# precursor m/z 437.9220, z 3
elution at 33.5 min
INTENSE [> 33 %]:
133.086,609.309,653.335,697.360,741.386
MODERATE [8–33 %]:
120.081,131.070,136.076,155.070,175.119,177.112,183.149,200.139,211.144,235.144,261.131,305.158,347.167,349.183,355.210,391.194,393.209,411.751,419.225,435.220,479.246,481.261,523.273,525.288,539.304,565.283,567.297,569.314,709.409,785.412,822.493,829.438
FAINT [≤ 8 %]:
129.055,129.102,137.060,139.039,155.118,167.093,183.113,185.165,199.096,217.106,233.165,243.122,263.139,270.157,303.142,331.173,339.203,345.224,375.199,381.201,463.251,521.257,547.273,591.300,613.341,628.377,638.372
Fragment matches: 175.12: y1 +R | 345.22: y3 +GI | 539.30: y4 +H(+57.02) | 270.16: y4++ | 638.37: y5 +V | 709.41: y6 +A | 355.21: y6++ | 822.49: y7 +I | 411.75: y7++ | 391.19: b3 +NLY | 200.14: a2 | 136.08: imm(Y)
Best match: NLYVIAVH(+57.02)GIR (confidence 75%)
Neutral mass: 1310.744 Da

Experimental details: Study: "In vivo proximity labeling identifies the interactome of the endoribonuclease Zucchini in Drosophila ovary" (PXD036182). The analysed material came from Drosophila melanogaster. Sample details: material: ovary; extract: streptavidin-enriched biotinylated peptides. Digestion of the proteins employed trypsin. Peptides were fragmented with HCD and the spectra were recorded on Orbitrap Eclipse.